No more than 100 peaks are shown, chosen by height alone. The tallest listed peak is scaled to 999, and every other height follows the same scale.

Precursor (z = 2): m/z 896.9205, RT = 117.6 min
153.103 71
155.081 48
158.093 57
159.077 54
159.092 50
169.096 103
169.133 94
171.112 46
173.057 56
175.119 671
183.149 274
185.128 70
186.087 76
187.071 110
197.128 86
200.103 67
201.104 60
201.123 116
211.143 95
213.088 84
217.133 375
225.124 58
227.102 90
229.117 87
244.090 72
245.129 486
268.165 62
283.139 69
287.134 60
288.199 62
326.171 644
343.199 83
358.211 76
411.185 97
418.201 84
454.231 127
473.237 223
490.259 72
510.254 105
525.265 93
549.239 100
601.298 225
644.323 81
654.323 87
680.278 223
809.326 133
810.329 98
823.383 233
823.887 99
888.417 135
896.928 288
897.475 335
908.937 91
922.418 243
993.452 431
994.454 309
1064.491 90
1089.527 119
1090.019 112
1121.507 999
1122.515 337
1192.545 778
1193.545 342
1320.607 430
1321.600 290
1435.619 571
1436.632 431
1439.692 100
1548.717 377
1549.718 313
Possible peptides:
1) FPLDQAGAALEMMQDR | confident
Modified residues: none
Explained intensity: 79%
Bonds covered: 14 of 15
Species: Ruegeria pomeroyi
Measured neutral mass: 1791.826 Da
Ion assignments: y1 = 175.119, y3 = 418.201, y4 = 549.239, y5 = 680.278, y6 = 809.326, y7 = 922.418, y8 = 993.452, y9 = 1064.491, y10 = 1121.507, y11 = 1192.545, y12 = 1320.607, y13 = 1435.619, y14 = 1548.717, y15^2 = 823.383, b2 = 245.129, b3 = 358.211, b4 = 473.237, b5 = 601.298, y1-NH3 = 158.093, b6-H2O = 654.323, a2 = 217.133, p-NH3^2 = 888.417, internal PL-CO = 183.149, internal AL = 185.128, internal QA = 200.103, internal LD-CO = 201.123, internal PL = 211.143, internal LD = 229.117, internal DQ = 244.090, internal PLD = 326.171, internal PLDQ = 454.231, internal PLDQA = 525.265, y6 13C = 810.329, y15^2 13C = 823.887, y8 13C = 994.454, y10 13C = 1122.515, y11 13C = 1193.545, y12 13C = 1321.600, y13 13C = 1436.632, y14 13C = 1549.718

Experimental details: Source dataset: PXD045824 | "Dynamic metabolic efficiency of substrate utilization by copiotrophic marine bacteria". Species listed for the study: Alteromonas macleodii and Ruegeria pomeroyi DSS-3. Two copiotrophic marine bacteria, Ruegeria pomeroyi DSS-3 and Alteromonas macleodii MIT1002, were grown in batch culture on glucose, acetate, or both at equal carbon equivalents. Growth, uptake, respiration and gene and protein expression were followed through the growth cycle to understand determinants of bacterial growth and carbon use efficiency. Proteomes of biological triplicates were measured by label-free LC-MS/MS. The sample was digested using trypsin. Note that the instrument was Orbitrap Fusion.